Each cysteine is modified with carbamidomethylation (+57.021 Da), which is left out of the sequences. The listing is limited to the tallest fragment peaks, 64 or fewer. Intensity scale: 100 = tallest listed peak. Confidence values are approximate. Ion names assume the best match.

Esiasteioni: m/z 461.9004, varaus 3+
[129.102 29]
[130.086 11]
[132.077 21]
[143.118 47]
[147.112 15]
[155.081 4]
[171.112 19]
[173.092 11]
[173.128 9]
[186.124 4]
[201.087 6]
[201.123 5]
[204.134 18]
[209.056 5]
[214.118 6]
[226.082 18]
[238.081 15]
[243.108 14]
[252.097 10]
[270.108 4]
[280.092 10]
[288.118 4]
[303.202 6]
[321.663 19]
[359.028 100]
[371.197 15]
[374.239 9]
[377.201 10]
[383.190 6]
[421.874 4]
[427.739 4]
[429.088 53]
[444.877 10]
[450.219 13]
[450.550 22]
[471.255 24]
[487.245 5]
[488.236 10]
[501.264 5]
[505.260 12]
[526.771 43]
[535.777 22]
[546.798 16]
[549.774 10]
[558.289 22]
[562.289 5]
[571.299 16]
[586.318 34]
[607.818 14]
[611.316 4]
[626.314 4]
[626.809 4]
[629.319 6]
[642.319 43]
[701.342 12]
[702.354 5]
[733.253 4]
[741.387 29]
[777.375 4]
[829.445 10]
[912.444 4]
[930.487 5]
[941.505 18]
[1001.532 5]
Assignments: y(1)+ = 147.112 | y(3)+ = 377.201 | y(4)+ = 505.260 | y(5)+ = 642.319 | y(5)++ = 321.663 | y(6)+ = 741.387 | y(6)++ = 371.197 | y(7)++ = 427.739 | y(8)+ = 941.505 | y(8)++ = 471.255 | y(9)++ = 535.777 | y(10)++ = 571.299 | b(2)+ = 243.108 | y(1)-H2O+ = 129.102 | y(1)-NH3+ = 130.086 | y(4)-H2O+ = 487.245 | y(4)-NH3+ = 488.236 | y(9)-H2O++ = 526.771 | y(10)-H2O++ = 562.289 | y(11)-H2O++ = 626.314 | y(11)-NH3++ = 626.809 | b(2)-NH3+ = 226.082 | int AES-H2O = 270.108 | int AES = 288.118
Interpretation: NQAESLVHQTEK
Confidence in the match: 99%
Other candidates: none found
Modified residues: none
Elemental formula: C57H94N18O22
Calculated monoisotopic mass: 1382.6790 Da
Precursor error: +0.3 ppm
Matched intensity: 40%
Bond coverage: 9 of 11
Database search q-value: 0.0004
Precursor neutral mass: 1382.679 Da

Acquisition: Digestion was done with trypsin. The mass spectrometer used was Q Exactive, with HCD as the fragmentation method.